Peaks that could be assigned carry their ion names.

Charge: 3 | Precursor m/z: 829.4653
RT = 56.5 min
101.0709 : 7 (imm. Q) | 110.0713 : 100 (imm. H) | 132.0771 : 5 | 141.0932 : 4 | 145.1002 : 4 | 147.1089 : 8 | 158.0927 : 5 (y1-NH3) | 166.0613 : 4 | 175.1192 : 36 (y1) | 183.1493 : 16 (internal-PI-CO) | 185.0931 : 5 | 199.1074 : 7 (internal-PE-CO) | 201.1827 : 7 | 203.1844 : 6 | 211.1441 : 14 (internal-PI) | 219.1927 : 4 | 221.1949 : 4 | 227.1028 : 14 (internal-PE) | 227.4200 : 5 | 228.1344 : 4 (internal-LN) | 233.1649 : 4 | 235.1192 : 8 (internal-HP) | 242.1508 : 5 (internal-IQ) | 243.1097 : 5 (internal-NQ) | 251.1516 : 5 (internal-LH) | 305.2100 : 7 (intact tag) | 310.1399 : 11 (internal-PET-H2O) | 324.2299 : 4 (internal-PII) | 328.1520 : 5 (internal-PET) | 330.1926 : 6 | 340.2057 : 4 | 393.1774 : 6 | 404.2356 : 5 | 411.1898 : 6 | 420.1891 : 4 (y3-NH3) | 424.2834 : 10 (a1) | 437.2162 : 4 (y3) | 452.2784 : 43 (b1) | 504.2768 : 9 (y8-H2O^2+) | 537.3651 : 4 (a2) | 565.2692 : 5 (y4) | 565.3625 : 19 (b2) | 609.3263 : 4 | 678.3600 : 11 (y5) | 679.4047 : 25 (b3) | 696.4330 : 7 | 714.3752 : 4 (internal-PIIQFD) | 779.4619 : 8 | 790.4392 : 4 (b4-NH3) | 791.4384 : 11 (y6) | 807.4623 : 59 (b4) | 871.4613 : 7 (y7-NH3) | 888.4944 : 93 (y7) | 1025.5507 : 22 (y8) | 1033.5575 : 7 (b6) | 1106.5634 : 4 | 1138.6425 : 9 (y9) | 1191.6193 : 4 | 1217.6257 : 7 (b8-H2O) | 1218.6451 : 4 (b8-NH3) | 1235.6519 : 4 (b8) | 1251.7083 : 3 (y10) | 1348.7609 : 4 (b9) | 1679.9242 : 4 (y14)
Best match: [iTRAQ8plex]-FLNQPETTLLHPIIQFDR
Confidence in the match: probable
Mods: an iTRAQ 8-plex tag on the N-terminus; Elemental formula: C108[13C]7H180N29[15N]O31; Calculated monoisotopic mass: 2485.3636 Da; Precursor mass error: +4.2 ppm; Precursor neutral mass: 2485.374 Da

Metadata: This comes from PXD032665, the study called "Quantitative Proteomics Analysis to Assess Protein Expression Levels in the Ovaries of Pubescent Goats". Sample source (organism): Capra hircus. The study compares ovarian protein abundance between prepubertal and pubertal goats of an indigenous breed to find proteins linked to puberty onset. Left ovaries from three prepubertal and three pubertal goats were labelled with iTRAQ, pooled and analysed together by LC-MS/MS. Protein cleavage by trypsin. The measurements were made on Q Exactive HF.